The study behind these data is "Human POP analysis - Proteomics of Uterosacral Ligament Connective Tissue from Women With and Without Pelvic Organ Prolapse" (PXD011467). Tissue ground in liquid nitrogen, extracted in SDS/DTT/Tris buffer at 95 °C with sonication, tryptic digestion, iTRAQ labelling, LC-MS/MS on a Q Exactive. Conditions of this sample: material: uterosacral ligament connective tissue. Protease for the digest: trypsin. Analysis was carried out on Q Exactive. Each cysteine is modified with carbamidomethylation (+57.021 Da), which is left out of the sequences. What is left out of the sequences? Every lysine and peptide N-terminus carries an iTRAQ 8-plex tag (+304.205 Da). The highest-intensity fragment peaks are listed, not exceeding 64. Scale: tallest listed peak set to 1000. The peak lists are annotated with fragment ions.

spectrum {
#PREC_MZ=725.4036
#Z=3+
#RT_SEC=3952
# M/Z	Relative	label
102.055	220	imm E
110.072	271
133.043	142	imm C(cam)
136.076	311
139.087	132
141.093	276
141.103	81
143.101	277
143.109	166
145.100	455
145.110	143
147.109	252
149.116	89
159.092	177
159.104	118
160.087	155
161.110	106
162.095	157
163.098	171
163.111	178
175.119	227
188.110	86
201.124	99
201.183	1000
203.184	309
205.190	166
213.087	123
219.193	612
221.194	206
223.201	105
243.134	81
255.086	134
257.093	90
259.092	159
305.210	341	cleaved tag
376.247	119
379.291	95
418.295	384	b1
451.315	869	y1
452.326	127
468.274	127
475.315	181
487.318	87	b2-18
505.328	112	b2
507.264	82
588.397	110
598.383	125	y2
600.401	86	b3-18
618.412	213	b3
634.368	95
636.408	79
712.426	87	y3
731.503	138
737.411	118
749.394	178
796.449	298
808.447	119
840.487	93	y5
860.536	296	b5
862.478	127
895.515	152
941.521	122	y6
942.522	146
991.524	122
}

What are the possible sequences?
LSLLEVGCGTGANFK - 99%

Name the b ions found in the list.
b1, b2, b3 and b5.

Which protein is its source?
Thiol S-methyltransferase TMT1A (TMT1A, Q9H8H3), residues 72 to 86.